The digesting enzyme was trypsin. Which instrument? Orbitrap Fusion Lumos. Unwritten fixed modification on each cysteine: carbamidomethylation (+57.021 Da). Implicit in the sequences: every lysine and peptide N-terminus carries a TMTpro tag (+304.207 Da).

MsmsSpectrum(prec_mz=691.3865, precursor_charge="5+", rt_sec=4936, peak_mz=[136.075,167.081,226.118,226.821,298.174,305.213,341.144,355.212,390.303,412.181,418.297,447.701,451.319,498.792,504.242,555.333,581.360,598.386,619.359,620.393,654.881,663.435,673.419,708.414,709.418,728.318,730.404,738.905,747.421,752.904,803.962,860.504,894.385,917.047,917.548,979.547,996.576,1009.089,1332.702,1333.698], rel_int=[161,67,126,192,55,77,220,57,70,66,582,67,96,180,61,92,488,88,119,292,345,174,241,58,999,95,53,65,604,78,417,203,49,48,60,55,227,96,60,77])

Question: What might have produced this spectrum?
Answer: LYQPQDATTNPSLILNAAQIPEYRK
Estimated probability: 99%

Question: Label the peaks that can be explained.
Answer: y1+ 451.319; y5+ 996.576; y5++ 498.792; y6++ 555.333; y7++ 619.359; y8++ 654.881; y10++ 747.421; y11++ 803.962; y12++ 860.504; y13++ 917.047; y15++ 1009.089; b1+ 418.297; b2+ 581.360; b3+ 709.418; y5-NH3+ 979.547; y10-NH3++ 738.905; a1+ 390.303; int. QP 226.118; int. PSL 298.174; int. PQD 341.144; int. PQDA 412.181; immonium Y 136.075; tag ion 305.213; y13++ M+1 917.548

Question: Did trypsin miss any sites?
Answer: 1 altogether: after R24.

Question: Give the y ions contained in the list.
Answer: y1, y5, y6, y7, y8, y10, y11, y12, y13 and y15.

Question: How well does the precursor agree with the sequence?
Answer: Referenced to the computed m/z of 691.3865, the error is 0.0 ppm.

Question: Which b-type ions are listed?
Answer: b1, b2 and b3.